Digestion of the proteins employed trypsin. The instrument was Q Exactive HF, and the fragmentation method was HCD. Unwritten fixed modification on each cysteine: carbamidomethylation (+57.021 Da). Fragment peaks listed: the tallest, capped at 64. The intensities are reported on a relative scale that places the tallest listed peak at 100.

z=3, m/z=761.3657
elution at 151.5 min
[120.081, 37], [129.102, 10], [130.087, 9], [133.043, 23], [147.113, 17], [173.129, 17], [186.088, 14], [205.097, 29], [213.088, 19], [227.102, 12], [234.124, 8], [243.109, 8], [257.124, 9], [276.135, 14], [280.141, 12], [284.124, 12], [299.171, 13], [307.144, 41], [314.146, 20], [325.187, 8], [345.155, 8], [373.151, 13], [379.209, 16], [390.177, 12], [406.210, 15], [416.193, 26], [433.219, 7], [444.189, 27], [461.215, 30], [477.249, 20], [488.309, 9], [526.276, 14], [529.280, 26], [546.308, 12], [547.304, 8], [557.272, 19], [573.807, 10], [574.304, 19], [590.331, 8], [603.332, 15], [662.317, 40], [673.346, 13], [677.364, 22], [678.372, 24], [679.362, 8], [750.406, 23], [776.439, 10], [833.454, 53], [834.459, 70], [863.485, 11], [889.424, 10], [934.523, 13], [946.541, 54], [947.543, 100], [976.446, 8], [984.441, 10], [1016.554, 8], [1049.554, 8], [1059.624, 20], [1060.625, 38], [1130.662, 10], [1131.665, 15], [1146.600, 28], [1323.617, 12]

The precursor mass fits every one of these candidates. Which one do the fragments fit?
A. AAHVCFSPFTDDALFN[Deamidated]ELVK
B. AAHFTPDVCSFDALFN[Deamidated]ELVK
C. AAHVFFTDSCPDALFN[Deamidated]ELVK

Option C. Per candidate, the matched b and y ions number 9 for A, 8 for B and 15 for C.

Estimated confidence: 99%
Annotation: Imm-F at 120.08, y_1-18 at 129.10, y_1-17 at 130.09, Imm-C(cam) at 133.04, y_1 at 147.11, b_3 at 280.14, int PDA at 284.12, b_4 at 379.21, y_4 at 488.31, b_5 at 526.28, y_10^2+ at 573.81, y_5 at 603.33, b_6 at 673.35, y_6 at 750.41, y_7 at 863.49, b_8 at 889.42, y_8 at 934.52, b_9 at 976.45, y_9 at 1049.55, y_10 at 1146.60